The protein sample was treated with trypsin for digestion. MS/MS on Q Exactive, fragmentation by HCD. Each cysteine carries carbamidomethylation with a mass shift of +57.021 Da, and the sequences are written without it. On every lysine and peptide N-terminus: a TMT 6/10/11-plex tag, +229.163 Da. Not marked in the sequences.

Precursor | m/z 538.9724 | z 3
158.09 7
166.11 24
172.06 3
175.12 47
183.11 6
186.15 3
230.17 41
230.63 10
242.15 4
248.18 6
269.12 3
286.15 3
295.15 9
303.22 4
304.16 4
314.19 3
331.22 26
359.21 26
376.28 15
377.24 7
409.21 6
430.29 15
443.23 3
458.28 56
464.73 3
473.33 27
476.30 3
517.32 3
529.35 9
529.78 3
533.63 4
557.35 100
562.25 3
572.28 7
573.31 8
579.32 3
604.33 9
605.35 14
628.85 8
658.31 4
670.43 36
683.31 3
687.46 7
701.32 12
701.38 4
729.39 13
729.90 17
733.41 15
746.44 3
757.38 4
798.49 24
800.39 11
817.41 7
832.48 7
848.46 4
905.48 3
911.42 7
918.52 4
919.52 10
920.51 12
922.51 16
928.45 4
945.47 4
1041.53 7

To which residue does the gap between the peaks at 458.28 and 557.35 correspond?
Taking the difference yields 99.07, in agreement with valine (V), residue mass 99.07.

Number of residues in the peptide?
Its length is 11 residues.

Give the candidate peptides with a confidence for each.
EVVLQVEEERR
Confidence: 99%

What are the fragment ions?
[(175.12, "y1"), (331.22, "y2"), (166.11, "y2(2+)"), (230.63, "y3(2+)"), (295.15, "y4(2+)"), (817.41, "y6"), (409.21, "y6(2+)"), (945.47, "y7"), (529.78, "y8(2+)"), (579.32, "y9(2+)"), (628.85, "y10(2+)"), (359.21, "b1"), (458.28, "b2"), (557.35, "b3"), (670.43, "b4"), (798.49, "b5"), (158.09, "y1-NH3"), (314.19, "y2-NH3"), (443.23, "y3-NH3"), (572.28, "y4-NH3"), (286.15, "y4-H2O(2+)"), (701.32, "y5-NH3"), (800.39, "y6-NH3"), (928.45, "y7-NH3"), (464.73, "y7-NH3(2+)"), (1041.53, "y8-NH3"), (430.29, "a2"), (529.35, "a3"), (242.15, "int LQ"), (230.17, "tag ion")]

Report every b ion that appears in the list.
b1, b2, b3, b4 and b5.

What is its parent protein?
Myosin-14 (MYH14, Q7Z406), residues 1870 to 1880.

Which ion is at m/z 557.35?
m/z 557.35 is identified as b3, representing the first 3 residues (EVV), charge 1+.